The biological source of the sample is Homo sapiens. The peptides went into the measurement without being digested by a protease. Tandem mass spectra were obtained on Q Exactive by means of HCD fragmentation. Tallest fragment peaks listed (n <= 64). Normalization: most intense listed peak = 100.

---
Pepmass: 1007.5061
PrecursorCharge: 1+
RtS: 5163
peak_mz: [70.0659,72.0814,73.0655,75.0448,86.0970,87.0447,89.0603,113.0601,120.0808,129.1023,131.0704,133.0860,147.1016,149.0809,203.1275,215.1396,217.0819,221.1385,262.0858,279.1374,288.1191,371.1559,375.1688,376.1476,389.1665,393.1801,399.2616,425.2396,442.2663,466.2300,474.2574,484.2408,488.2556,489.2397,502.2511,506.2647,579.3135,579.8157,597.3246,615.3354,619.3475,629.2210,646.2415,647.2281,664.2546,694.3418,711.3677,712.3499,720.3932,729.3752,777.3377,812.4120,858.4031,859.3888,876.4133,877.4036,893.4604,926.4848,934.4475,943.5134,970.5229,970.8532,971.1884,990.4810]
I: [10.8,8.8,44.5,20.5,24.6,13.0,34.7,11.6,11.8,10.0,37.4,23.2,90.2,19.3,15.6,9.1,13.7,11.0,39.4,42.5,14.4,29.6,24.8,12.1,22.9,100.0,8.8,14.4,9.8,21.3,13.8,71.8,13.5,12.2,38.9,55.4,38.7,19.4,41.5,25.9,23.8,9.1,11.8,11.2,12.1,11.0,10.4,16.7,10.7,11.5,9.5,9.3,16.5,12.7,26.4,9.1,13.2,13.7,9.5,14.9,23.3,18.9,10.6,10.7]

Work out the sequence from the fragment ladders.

Precursor m/z 1007.5061, charge 1+, neutral mass 1006.499 Da.

y series | from C-terminus | start H2O + H+ (19.018):
y2 279.1374: +260.1196 = perhaps L/I + M(+15.99), or P + Y (order unknown)
y3 393.1801: +114.0427 = N
y4 506.2647: +113.0846 = L/I
y5 619.3475: +113.0828 = L/I
y6 720.3932: +101.0457 = T
From the last y ion to the intact peptide (MH+): 287.11 = perhaps T + W (order unknown)

b series, read from the N-terminus, starting from a proton (1.007):
b2 217.0819: +216.0746 = perhaps C + L/I, or D + T, or E + S (order unknown)
b3 288.1191: +71.0372 = A
b4 389.1665: +101.0474 = T
b5 502.2511: +113.0846 = L/I
b6 615.3354: +113.0843 = L/I
b7 729.3752: +114.0398 = N
b8 876.4133: +147.0381 = M(+15.99)
Subtracting water and the last b ion from MH+: 113.08 = L/I

So far the sequence reads <216.0746>ATLLNM(ox)L, with masses in place of the unread parts. Any L could be I.

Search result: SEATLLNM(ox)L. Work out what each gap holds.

The gap of 216.0746 is SE, calculated 216.075.
The whole peptide comes to 1006.500 Da, against 1006.499 measured.

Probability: 99%
Fragment ions:
- 393.1801: y3
- 484.2408: b5-18
- 506.2647: y4
- 279.1374: y2
- 597.3246: b6-18
- 262.0858: internal NM(ox)
- 502.2511: b5
- 371.1559: b4-18
- 876.4133: b8
- 615.3354: b6
- 375.1688: y3-18
- 86.0970: immonium L/I
- 619.3475: y5
- 389.1665: b4
- 712.3499: b7-17
- 858.4031: b8-18
- 943.5134: precursor-64
- 288.1191: b3
- 474.2574: a5
- 217.0819: b2
- 488.2556: y4-18
- 859.3888: b8-17
- 489.2397: y4-17
- 729.3752: b7
- 720.3932: y6
- 990.4810: precursor-17
- 711.3677: b7-18
- 442.2663: y4-64
- 812.4120: b8-64
- 215.1396: y2-64
- 399.2616: internal ATLL